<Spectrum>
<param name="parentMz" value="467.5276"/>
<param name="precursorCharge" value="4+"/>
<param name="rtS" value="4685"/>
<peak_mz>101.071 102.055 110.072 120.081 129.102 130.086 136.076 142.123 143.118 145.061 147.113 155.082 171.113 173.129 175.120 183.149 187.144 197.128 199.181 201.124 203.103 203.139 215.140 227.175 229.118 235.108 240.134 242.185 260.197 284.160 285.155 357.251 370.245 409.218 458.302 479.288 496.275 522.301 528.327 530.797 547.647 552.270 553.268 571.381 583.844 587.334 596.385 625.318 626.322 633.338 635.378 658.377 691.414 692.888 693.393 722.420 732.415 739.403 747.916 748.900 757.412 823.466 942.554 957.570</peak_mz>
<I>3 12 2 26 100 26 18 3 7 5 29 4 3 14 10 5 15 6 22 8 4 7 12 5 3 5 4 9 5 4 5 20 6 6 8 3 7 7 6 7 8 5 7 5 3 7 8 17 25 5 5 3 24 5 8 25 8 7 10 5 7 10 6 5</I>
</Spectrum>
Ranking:
1) ILKQAEELNEKLTPLK (confidence 99%)
PTMs: none
Chemical formula: C84H147N21O26
Theoretical neutral mass: 1866.0826 Da
Protein match: ATP-dependent DNA helicase Q1 (RECQL, P46063)
Species: Homo sapiens
Matched peaks:
mz,ion
101.07,immonium Q
102.06,immonium E
129.10,y1-H2O
130.09,y1-NH3
147.11,y1
199.18,a2
227.18,b2
242.19,y2-H2O
260.20,y2
357.25,y3
370.25,int(LKQ)
458.30,y4
528.33,y9²⁺
547.65,y14³⁺
571.38,y5
583.84,y10-H2O²⁺
692.89,y12²⁺
693.39,y12²⁺+i
747.92,y13-H2O²⁺
942.55,y8

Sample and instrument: The sample comes from Homo sapiens. Experimental condition: material: peripheral blood mononuclear cells; treatment: inflammatory stimulation plus dexamethasone; extract: nuclear proteins; method: Q Exactive LC-MS/MS. The peptides come from proteins digested with trypsin. Fragmentation method: HCD.